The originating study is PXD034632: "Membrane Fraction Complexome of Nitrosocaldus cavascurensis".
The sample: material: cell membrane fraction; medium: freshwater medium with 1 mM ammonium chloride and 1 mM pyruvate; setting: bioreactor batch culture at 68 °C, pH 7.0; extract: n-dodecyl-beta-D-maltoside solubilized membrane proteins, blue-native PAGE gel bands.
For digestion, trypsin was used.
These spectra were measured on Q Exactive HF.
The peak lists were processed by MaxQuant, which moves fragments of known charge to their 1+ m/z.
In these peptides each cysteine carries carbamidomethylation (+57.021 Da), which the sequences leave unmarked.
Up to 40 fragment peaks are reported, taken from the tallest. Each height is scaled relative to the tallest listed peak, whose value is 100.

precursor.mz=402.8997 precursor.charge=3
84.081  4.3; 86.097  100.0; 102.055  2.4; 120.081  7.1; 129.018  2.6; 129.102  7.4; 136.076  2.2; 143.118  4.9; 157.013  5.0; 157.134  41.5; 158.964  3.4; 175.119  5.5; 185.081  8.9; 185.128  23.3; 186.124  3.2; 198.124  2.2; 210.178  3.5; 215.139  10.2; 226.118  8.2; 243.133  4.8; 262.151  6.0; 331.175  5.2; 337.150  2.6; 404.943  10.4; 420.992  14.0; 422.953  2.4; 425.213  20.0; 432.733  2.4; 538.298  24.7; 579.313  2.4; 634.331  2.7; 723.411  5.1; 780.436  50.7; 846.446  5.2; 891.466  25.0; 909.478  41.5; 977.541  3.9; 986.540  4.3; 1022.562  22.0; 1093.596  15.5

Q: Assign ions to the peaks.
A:
175.12	y1+
262.15	y2+
425.21	y3+
723.41	y6+
1093.60	y10+
243.13	b2+
538.30	y10-H2O++
215.14	a2+
84.08	Imm-K-NH3
86.10	Imm-L/I
102.06	Imm-E
136.08	Imm-Y

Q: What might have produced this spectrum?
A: IEAGLLKGYSR, confident

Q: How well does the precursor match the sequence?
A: The theoretical m/z is 402.8996, which gives an error of +0.4 ppm.